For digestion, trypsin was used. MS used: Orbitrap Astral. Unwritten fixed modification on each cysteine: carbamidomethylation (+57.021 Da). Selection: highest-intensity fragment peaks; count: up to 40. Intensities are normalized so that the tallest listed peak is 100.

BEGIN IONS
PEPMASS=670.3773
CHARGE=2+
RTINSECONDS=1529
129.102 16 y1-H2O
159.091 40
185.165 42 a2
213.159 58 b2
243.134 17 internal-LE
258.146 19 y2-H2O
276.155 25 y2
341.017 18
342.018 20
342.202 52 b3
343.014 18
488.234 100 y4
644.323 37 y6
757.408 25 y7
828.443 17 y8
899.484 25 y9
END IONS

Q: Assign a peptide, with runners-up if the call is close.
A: VLEVAAIGVPDEK
How sure: almost certain, 99%

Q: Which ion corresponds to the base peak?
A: Peak at m/z 488.234, assigned y4: the last 4 residues (PDEK), charge 1+.

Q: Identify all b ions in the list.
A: b2 and b3.

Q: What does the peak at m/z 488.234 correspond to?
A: m/z 488.234 is assigned as y4, that is, the last 4 residues (PDEK), charge 1+.